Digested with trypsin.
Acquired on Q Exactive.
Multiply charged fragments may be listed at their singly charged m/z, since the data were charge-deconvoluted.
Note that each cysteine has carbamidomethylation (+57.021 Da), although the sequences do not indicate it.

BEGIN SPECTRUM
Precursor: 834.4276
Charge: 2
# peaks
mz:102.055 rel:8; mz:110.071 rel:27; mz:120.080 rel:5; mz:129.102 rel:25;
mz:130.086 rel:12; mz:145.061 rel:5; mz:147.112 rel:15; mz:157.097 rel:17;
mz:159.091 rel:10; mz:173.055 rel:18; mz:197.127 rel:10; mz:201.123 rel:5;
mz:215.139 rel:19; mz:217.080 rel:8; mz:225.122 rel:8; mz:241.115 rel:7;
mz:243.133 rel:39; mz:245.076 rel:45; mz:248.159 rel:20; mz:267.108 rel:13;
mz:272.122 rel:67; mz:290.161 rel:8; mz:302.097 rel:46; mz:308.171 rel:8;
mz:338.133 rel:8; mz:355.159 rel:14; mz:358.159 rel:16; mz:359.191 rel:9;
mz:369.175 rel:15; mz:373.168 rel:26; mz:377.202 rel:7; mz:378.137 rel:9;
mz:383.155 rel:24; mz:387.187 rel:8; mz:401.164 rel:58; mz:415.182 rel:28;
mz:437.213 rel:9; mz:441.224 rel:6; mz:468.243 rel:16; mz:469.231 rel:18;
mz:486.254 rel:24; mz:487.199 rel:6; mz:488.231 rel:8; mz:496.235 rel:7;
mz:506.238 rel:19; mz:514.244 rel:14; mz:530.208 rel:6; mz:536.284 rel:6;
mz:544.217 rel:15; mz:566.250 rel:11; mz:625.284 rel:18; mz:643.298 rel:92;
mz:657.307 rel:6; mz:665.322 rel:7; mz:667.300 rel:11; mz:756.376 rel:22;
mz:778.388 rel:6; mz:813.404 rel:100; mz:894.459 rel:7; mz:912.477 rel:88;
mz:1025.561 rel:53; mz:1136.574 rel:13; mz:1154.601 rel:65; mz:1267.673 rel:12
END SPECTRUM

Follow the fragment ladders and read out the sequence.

The precursor has m/z 834.4276 and charge 2+, which gives a neutral mass of 1666.841 Da.

y ions, from the C-terminus, starting at water plus a proton (19.018):
y1 147.112: +128.094 = K
y2 248.159: +101.047 = T
y3 377.202: +129.043 = E
y4 506.238: +129.036 = E
y? 813.404: +307.166 = an unresolved gap
y? 1154.601: +341.197 = an unresolved gap
y? 1267.673: +113.072 = L/I
MH+ minus the last y ion: 400.17 = an unresolved gap

b ions: N-terminus first, starting mass one proton (1.007):
b? 157.097: +156.090 = maybe R, or G + V; order not shown
b? 272.122: +115.025 = D
b? 401.164: +129.042 = E
b? 514.244: +113.080 = L/I
b? 643.298: +129.054 = E
b? 756.376: +113.078 = L/I
b? 912.477: +156.101 = maybe R, or G + V; order not shown
b? 1025.561: +113.084 = L/I

From b 756.376, y 813.404 and the neutral mass: 99.08 = V
From b 912.477, y 813.404 and the neutral mass: 57.03 = G
From b 1025.561, y 506.238 and the neutral mass: 137.06 = H

From these steps alone: [gap 156.090]DELELVGLHEETK. I and L are not distinguished.

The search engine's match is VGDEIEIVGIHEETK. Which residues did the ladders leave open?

156.090 = VG (calculated 156.090)
The peptide's calculated mass is 1666.841 Da.

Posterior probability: 0.99
Assigned peaks: E immonium (102.06), H immonium (110.07), a2 (129.10), y1-NH3 (130.09), internal GD-CO (145.06), y1 (147.11), b2 (157.10), internal GD (173.06), internal EI-CO (215.14), internal DE-CO (217.08), internal EI-H2O (225.12), internal EI (243.13), internal DE (245.08), y2 (248.16), internal HE (267.11), b3 (272.12), internal GDE (302.10), internal GIH (308.17), internal DEI (358.16), y3-H2O (359.19), a4 (373.17), y3 (377.20), b4-H2O (383.16), b4 (401.16), internal GDEI (415.18), internal GIHE (437.21), a5 (486.25), internal DEIE (487.20), y4-H2O (488.23), b5-H2O (496.24), y4 (506.24), b5 (514.24), b6-H2O (625.28), b6 (643.30), b7 (756.38), y7 (813.40), b9-H2O (894.46), b9 (912.48), b10 (1025.56), y10-H2O (1136.57), y10 (1154.60), y11 (1267.67)